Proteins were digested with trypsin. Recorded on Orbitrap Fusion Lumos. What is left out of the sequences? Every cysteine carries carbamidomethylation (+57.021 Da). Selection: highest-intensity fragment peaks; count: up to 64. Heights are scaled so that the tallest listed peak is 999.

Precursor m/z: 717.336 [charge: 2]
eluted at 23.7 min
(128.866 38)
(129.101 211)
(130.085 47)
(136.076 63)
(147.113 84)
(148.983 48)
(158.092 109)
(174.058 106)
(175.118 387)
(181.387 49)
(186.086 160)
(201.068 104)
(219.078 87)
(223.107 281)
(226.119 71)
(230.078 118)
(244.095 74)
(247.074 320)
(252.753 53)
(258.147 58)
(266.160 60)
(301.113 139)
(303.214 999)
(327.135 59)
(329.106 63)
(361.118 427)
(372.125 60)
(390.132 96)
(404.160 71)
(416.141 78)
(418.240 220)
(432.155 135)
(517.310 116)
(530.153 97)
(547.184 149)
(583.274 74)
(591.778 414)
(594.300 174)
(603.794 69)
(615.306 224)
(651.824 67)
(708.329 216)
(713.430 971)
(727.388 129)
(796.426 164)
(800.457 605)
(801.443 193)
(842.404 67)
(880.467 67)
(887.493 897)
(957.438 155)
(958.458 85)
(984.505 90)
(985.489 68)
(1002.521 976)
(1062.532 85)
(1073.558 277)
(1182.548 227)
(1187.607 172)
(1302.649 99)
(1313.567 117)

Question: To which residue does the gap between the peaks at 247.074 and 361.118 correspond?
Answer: The gap is 114.044, which matches asparagine (N), residue mass 114.043.

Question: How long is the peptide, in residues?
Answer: Residues: 13.

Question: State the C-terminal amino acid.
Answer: Arginine [R].

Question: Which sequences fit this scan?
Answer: {"MDNADSSPVVDKR": "very strong"}

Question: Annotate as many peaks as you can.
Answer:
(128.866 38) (?)
(129.101 211) (?)
(130.085 47) (?)
(136.076 63) (?)
(147.113 84) (?)
(148.983 48) (?)
(158.092 109) (y1-NH3)
(174.058 106) (?)
(175.118 387) (y1)
(181.387 49) (?)
(186.086 160) (int(NA))
(201.068 104) (?)
(219.078 87) (a2)
(223.107 281) (?)
(226.119 71) (?)
(230.078 118) (int(DN))
(244.095 74) (?)
(247.074 320) (b2)
(252.753 53) (?)
(258.147 58) (?)
(266.160 60) (?)
(301.113 139) (int(DNA))
(303.214 999) (y2)
(327.135 59) (?)
(329.106 63) (?)
(361.118 427) (b3)
(372.125 60) (?)
(390.132 96) (?)
(404.160 71) (a4)
(416.141 78) (int(DNAD))
(418.240 220) (y3)
(432.155 135) (b4)
(517.310 116) (y4)
(530.153 97) (b5-NH3)
(547.184 149) (b5)
(583.274 74) (?)
(591.778 414) (?)
(594.300 174) (y11^2)
(603.794 69) (?)
(615.306 224) (?)
(651.824 67) (y12^2)
(708.329 216) (parent-H2O^2)
(713.430 971) (y6)
(727.388 129) (?)
(796.426 164) (?)
(800.457 605) (y7)
(801.443 193) (?)
(842.404 67) (?)
(880.467 67) (?)
(887.493 897) (y8)
(957.438 155) (?)
(958.458 85) (?)
(984.505 90) (y9-H2O)
(985.489 68) (y9-NH3)
(1002.521 976) (y9)
(1062.532 85) (?)
(1073.558 277) (y10)
(1182.548 227) (?)
(1187.607 172) (y11)
(1302.649 99) (y12)
(1313.567 117) (?)

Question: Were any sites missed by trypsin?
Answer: missed=1; after K12.